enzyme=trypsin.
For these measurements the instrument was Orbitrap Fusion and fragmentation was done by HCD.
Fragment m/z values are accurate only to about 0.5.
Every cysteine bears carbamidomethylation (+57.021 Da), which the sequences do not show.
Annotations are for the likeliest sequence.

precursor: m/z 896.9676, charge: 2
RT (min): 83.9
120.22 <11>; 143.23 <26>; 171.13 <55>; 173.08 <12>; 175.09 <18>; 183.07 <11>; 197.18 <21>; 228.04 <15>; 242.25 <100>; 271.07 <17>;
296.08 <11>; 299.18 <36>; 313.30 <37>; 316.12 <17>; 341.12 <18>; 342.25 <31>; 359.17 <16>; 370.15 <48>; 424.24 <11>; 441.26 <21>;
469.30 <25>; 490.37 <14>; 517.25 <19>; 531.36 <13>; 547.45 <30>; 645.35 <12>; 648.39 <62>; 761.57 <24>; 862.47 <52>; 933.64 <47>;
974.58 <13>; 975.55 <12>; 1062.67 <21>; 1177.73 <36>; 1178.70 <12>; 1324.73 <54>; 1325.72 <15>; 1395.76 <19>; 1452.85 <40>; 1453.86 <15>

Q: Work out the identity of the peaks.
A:
ion	m/z
y1	175.09
y3	359.17
y4	490.37
y5	547.45
y6	648.39
y7	761.57
y8	862.47
y9	933.64
y10	1062.67
y11	1177.73
y12	1324.73
y13	1395.76
y14	1452.85
b2	171.13
b3	242.25
b4	341.12
b6	469.30
y3-NH3	342.25
a2	143.23
a4	313.30
a6	441.26
imm. F	120.22
y11 M+1	1178.70
y12 M+1	1325.72
y14 M+1	1453.86

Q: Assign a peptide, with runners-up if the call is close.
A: VAAVGAFDEATITGMIAR - 0.99

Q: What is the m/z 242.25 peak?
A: The peak at m/z 242.25 belongs to b3, i.e. the first 3 residues (VAA), charge 1+.

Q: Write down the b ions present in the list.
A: b2, b3, b4 and b6.